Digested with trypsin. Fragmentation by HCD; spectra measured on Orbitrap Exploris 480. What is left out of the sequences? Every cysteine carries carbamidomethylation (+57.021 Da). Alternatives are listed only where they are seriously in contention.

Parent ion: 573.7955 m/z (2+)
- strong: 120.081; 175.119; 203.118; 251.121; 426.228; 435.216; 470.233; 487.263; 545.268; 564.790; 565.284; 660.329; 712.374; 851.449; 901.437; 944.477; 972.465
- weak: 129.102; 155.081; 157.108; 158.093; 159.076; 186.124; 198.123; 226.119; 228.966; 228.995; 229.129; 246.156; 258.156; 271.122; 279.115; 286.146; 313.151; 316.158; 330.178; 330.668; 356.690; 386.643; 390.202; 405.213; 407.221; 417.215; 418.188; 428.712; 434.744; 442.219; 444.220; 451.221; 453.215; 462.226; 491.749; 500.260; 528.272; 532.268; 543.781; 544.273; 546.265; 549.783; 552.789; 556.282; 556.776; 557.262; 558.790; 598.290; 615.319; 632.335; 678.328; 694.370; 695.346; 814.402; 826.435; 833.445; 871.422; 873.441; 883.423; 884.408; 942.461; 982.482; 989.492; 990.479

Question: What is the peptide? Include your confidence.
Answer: FMRPQPGSAR, probability 0.99

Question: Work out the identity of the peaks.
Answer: 175.119 y1; 246.156 y2; 487.263 y5; 615.319 y6; 712.374 y7; 356.690 y7(2+); 434.744 y8(2+); 500.260 y9(2+); 279.115 b2; 435.216 b3; 532.268 b4; 660.329 b5; 330.668 b5(2+); 814.402 b7; 901.437 b8; 451.221 b8(2+); 972.465 b9; 157.108 y1-H2O; 158.093 y1-NH3; 229.129 y2-NH3; 316.158 y3-NH3; 470.233 y5-NH3; 598.290 y6-NH3; 694.370 y7-H2O; 695.346 y7-NH3; 851.449 y8-NH3; 426.228 y8-NH3(2+); 982.482 y9-NH3; 491.749 y9-NH3(2+); 418.188 b3-NH3; 883.423 b8-H2O; 884.408 b8-NH3; 442.219 b8-H2O(2+); 251.121 a2; 407.221 a3; 632.335 a5; 873.441 a8; 944.477 a9; 564.790 prec-H2O(2+); 565.284 prec-NH3(2+); 155.081 internal PG; 159.076 internal SA; 198.123 internal PQ-CO; 226.119 internal PQ; 313.151 internal PGSA; 120.081 imm(F)

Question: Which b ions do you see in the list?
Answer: b2, b3, b4, b5, b7, b8 and b9.

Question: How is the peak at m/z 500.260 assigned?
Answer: The annotation at m/z 500.260 is y9(2+), which stands for the last 9 residues (MRPQPGSAR), charge 2+.

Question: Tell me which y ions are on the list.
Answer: y1, y2, y5, y6, y7, y8 and y9.